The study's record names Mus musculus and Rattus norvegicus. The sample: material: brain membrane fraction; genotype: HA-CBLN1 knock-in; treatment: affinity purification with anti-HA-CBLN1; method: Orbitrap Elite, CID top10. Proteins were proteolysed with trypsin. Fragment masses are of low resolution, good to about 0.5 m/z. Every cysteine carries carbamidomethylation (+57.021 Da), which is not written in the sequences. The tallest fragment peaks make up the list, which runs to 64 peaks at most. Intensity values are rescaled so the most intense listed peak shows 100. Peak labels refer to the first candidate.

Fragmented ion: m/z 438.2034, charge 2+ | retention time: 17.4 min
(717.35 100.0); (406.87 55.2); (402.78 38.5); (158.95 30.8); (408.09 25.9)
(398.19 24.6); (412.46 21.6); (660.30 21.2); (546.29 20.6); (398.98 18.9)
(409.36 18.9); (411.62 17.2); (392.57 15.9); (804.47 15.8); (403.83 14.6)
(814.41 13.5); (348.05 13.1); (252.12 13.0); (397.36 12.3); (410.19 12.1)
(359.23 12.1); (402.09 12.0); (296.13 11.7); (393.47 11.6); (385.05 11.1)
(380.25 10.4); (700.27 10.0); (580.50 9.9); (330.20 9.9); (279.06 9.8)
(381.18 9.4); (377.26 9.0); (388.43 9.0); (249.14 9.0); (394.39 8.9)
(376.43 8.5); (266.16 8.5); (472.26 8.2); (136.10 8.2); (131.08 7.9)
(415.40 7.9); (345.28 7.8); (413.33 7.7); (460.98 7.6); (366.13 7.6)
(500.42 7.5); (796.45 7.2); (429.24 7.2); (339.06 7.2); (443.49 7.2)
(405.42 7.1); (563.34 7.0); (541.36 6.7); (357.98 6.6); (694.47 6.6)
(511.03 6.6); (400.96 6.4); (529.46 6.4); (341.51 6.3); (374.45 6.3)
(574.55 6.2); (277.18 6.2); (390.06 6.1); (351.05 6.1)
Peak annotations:
717.35 → y6
402.78 → y7²⁺
158.95 → b2
660.30 → y5
546.29 → y4
804.47 → y7
359.23 → y6²⁺
296.13 → y2
330.20 → b4
136.10 → Imm-Y
131.08 → a2
429.24 → prec-H2O²⁺
563.34 → b6-NH3
694.47 → b7
Peptide call: ASGNIHNY
Certainty: firm, 99%
Not ruled out: n/a
Formula: C37H54N12O13
Theoretical neutral mass: 874.3933 Da
Explained intensity: 34%
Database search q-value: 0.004
Neutral mass: 874.392 Da
Termini: one end was not made by the enzyme
Order not fixed by the main ion series: I5-H6